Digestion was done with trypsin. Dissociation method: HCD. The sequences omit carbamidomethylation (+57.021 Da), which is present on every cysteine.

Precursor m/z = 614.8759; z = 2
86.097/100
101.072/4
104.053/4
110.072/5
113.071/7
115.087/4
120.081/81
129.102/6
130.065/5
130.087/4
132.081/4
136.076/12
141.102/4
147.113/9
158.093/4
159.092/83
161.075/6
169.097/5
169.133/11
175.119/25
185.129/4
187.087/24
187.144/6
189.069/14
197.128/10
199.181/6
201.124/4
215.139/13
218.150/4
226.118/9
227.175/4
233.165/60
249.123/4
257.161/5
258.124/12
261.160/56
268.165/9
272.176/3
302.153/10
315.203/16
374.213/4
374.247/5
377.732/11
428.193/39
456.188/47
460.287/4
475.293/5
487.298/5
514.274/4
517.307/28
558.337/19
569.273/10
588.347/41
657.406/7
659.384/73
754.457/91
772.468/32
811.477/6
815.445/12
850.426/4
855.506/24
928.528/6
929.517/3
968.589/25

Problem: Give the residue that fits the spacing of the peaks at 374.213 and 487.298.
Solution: Gap of 113.085 observed, consistent with residue mass 113.084 for leucine or isoleucine (L/I).

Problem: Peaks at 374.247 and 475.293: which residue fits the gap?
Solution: Delta = 101.046; match: threonine (T) (residue mass 101.048).

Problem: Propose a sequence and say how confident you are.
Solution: FLLTPVAIAAGR
Match probability: 0.99

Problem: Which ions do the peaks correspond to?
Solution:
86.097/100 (immonium L/I)
101.072/4 (n/a)
104.053/4 (n/a)
110.072/5 (n/a)
113.071/7 (n/a)
115.087/4 (n/a)
120.081/81 (immonium F)
129.102/6 (n/a)
130.065/5 (n/a)
130.087/4 (n/a)
132.081/4 (n/a)
136.076/12 (n/a)
141.102/4 (n/a)
147.113/9 (n/a)
158.093/4 (y1-NH3)
159.092/83 (n/a)
161.075/6 (n/a)
169.097/5 (n/a)
169.133/11 (PV-CO internal)
175.119/25 (y1)
185.129/4 (AI internal)
187.087/24 (n/a)
187.144/6 (LT-CO internal)
189.069/14 (n/a)
197.128/10 (PV internal)
199.181/6 (LL-CO internal)
201.124/4 (n/a)
215.139/13 (LT internal)
218.150/4 (n/a)
226.118/9 (n/a)
227.175/4 (LL internal)
233.165/60 (a2)
249.123/4 (n/a)
257.161/5 (n/a)
258.124/12 (n/a)
261.160/56 (b2)
268.165/9 (PVA internal)
272.176/3 (n/a)
302.153/10 (n/a)
315.203/16 (n/a)
374.213/4 (y4)
374.247/5 (b3)
377.732/11 (y8++)
428.193/39 (n/a)
456.188/47 (n/a)
460.287/4 (n/a)
475.293/5 (b4)
487.298/5 (y5)
514.274/4 (n/a)
517.307/28 (n/a)
558.337/19 (y6)
569.273/10 (n/a)
588.347/41 (n/a)
657.406/7 (y7)
659.384/73 (n/a)
754.457/91 (y8)
772.468/32 (n/a)
811.477/6 (n/a)
815.445/12 (n/a)
850.426/4 (n/a)
855.506/24 (y9)
928.528/6 (n/a)
929.517/3 (n/a)
968.589/25 (y10)

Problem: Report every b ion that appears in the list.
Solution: b2, b3 and b4.

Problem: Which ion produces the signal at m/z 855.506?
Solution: That's y9 at m/z 855.506, in other words the last 9 residues (TPVAIAAGR), charge 1+.

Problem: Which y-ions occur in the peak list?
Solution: y1, y4, y5, y6, y7, y8, y9 and y10.

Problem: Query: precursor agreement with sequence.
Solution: Error +2.7 ppm vs. calculated m/z 614.8742.